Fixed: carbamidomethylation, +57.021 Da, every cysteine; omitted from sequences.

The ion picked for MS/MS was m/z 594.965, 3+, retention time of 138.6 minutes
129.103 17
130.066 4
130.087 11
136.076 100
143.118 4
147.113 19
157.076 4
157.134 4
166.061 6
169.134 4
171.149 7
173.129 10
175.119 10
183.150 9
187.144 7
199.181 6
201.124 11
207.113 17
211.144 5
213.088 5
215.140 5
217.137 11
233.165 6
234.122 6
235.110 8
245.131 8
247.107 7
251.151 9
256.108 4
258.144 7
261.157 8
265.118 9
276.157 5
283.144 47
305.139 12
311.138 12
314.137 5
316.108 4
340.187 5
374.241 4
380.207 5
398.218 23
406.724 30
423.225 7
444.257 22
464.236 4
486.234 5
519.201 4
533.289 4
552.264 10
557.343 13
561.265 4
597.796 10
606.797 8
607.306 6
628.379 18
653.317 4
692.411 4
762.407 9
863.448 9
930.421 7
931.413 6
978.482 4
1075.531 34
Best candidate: FYFIHPDTPIEFEK (almost certain, 99%)
PTMs: none
Chemical formula: C88H119N17O23
Calculated mass: 1781.8665 Da
Matched intensity: 55%
Species: Caenorhabditis elegans
Stretches of unproven order: F1-Y2, F3-I4, P9-I10
Matched peaks:
  129.103 y1-18
  130.066 y2-17^2
  130.087 y1-17
  136.076 imm. Y
  147.113 y1
  183.150 internal PI-28
  211.144 internal PI
  213.088 internal PD
  251.151 internal IH
  258.144 y2-18
  276.157 y2
  283.144 a2
  311.138 b2
  314.137 internal PDT
  340.187 internal PIE
  398.218 internal FIH
  423.225 y3
  552.264 y4
  597.796 y10-18^2
  606.797 y10^2
  607.306 b10-18^2
  653.317 internal PDTPIE
  762.407 y6
  863.448 y7
  978.482 y8
  1075.531 y9

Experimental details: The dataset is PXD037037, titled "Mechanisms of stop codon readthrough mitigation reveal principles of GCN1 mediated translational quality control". The study covers Caenorhabditis elegans and Homo sapiens. Protein digestion was performed with trypsin. The instrument was Q Exactive HF, and the fragmentation method was HCD.